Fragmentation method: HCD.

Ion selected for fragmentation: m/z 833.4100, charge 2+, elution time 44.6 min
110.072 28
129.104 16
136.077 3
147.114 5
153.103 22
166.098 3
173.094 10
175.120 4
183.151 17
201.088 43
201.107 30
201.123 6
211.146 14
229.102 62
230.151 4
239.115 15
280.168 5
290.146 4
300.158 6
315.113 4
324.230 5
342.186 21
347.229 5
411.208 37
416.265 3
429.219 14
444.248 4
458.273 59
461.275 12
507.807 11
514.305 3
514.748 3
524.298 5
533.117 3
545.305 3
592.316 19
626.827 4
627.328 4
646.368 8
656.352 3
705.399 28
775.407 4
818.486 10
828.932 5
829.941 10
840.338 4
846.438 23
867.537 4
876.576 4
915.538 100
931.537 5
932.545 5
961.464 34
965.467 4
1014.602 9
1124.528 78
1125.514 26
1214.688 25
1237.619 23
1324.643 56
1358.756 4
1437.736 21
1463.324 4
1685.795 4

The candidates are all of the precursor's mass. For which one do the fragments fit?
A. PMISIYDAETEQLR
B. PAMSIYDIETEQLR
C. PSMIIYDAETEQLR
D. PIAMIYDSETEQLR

Candidate A: PMISIYDAETEQLR. Matched b and y fragment ions: 13 for A, 4 for B, 9 for C and 5 for D.

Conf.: 90%
Peaks accounted for:
136.077 → imm Y
173.094 → int(AE-CO)
175.120 → y1
201.088 → int(AE)
201.107 → a2
201.123 → int(IS)
229.102 → b2
342.186 → b3
411.208 → b4-H2O
416.265 → y3
429.219 → b4
524.298 → b5-H2O
545.305 → y4
775.407 → y6
846.438 → y7
961.464 → y8
1124.528 → y9
1237.619 → y10
1324.643 → y11
1437.736 → y12